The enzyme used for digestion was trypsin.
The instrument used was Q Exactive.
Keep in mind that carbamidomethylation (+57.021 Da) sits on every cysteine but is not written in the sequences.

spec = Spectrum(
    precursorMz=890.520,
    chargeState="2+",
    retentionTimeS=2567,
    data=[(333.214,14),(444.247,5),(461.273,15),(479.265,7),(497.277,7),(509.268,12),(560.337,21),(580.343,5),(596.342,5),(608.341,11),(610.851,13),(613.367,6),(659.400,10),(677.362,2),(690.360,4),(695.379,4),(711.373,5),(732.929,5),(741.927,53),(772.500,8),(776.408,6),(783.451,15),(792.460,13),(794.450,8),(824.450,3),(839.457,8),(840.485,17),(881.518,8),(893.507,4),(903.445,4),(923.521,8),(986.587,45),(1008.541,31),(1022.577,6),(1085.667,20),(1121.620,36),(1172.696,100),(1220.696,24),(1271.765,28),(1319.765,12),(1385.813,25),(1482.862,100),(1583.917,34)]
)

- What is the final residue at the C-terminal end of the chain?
  The residue is lysine (K).

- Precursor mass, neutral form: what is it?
  1779.025 Da, where the mass equals 2 times (m/z − 1.00728).

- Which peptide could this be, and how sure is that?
  1. VPTPNVSVVDLVVQVSK (firm, 99%)

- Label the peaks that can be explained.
  333.214  y3
461.273  y4
560.337  y5
659.400  y6
772.500  y7
986.587  y9
1085.667  y10
1172.696  y11
1271.765  y12
1385.813  y13
1482.862  y14
741.927  y14++
1583.917  y15
792.460  y15++
509.268  b5
608.341  b6
695.379  b7
794.450  b8
893.507  b9
1008.541  b10
1121.620  b11
1220.696  b12
1319.765  b13
444.247  y4-NH3
732.929  y14-H2O++
783.451  y15-H2O++
677.362  b7-H2O
881.518  precursor-H2O++
497.277  int PNVSV
596.342  int PNVSVV

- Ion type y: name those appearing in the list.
  y3, y4, y5, y6, y7, y9, y10, y11, y12, y13, y14 and y15.

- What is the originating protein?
  Glyceraldehyde-3-phosphate dehydrogenase GAPA1, chloroplastic (GAPA1, P25856), residues 295 to 311 (shared; other genes: 4).